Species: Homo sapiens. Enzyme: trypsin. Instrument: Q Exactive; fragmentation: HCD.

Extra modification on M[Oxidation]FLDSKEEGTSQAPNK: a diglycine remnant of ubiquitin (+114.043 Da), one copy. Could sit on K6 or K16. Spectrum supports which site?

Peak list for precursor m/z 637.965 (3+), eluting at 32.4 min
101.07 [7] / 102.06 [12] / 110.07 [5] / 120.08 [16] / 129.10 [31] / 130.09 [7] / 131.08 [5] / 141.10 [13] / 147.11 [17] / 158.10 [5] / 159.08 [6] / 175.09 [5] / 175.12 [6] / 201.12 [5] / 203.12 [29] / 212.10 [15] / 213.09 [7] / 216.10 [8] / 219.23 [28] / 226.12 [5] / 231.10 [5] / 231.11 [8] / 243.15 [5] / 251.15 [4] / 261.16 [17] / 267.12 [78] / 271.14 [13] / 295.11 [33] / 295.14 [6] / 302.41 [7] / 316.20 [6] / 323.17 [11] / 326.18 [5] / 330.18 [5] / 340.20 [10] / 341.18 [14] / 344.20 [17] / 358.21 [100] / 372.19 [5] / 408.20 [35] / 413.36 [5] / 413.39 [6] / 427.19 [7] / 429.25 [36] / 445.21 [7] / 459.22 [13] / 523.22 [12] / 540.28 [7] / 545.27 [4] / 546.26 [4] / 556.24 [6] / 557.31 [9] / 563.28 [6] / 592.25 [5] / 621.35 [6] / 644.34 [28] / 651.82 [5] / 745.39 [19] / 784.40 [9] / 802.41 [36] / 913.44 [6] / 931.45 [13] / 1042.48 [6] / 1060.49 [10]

The modification is placed on K6, which gives M[Oxidation]FLDSK[GG]EEGTSQAPNK. The evidence from y3 at 358.21, y4 at 429.25 and y8 at 802.41 fits K6 and not K16.

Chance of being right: 99%
Fragment matches: 147.11 y1; 261.16 y2; 131.08 y2(2+); 358.21 y3; 429.25 y4; 557.31 y5; 644.34 y6; 745.39 y7; 802.41 y8; 931.45 y9; 1060.49 y10; 651.82 y11(2+); 295.11 b2; 408.20 b3; 523.22 b4; 129.10 y1-H2O; 130.09 y1-NH3; 243.15 y2-H2O; 340.20 y3-H2O; 341.18 y3-NH3; 540.28 y5-NH3; 784.40 y8-H2O; 913.44 y9-H2O; 1042.48 y10-H2O; 231.11 b2-CH4SO; 344.20 b3-CH4SO; 459.22 b4-CH4SO; 546.26 b5-CH4SO; 592.25 b5-H2O; 267.12 a2; 159.08 int. GT; 212.10 int. PN; 216.10 int. SQ; 330.18 int. SK[GG]; 372.19 int. K[GG]E; 427.19 int. DSK[GG]-H2O; 445.21 int. DSK[GG]; 101.07 immonium Q; 102.06 immonium E; 120.08 immonium F